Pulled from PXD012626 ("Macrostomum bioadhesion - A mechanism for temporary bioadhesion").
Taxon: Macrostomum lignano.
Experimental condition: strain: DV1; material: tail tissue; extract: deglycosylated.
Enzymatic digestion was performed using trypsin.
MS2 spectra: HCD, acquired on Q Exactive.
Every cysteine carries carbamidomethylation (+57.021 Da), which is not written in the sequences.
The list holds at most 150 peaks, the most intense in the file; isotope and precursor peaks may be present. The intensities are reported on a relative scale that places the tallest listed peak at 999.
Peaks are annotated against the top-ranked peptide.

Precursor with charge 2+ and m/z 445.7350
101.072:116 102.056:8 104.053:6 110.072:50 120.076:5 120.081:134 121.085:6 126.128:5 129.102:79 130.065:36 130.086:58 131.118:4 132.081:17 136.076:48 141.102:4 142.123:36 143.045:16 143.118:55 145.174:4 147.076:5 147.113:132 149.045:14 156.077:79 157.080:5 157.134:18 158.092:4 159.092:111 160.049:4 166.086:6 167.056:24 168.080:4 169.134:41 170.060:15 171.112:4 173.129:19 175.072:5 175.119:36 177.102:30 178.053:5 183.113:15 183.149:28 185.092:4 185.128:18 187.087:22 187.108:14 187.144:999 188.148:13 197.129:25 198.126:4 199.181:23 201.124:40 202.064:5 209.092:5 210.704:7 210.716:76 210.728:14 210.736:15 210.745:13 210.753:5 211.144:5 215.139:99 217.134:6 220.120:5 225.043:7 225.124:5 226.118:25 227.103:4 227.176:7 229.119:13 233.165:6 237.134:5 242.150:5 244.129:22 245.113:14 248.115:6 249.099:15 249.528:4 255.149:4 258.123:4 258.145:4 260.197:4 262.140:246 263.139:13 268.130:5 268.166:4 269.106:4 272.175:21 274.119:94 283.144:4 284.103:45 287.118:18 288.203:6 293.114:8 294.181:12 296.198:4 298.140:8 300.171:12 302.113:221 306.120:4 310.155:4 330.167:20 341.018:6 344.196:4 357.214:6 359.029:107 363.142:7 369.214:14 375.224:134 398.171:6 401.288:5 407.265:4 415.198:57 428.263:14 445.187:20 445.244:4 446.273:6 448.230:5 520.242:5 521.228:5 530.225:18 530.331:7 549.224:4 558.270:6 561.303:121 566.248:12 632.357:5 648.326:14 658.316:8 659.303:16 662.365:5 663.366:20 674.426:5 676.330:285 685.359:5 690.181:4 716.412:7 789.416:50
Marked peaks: 187.144 -> a(2), 676.330 -> y(5), 262.140 -> y(2), 302.113 -> internal DW, 375.224 -> y(3), 147.113 -> y(1), 561.303 -> y(4), 159.092 -> imm(W), 215.139 -> b(2), 274.119 -> internal DW-CO, 129.102 -> y(1)-H2O, 130.086 -> y(1)-NH3, 415.198 -> internal LDW, 789.416 -> y(6), 201.124 -> internal LD-CO, 197.129 -> b(2)-H2O, 244.129 -> y(2)-H2O, 272.175 -> internal WL-CO, 330.167 -> b(3), 530.225 -> internal DWLD, 659.303 -> y(5)-NH3, 245.113 -> y(2)-NH3, 188.148 -> a(2) iso1, 229.119 -> internal LD, 300.171 -> internal WL, 658.316 -> y(5)-H2O, 357.214 -> y(3)-H2O
Potential peptides:
1) TLDWLDK: secure
Formula: C41H63N9O13; Precursor error: +1.0 ppm; Intensity explained: 63%; Precursor neutral mass: 889.455 Da; Residues the ladder does not order: none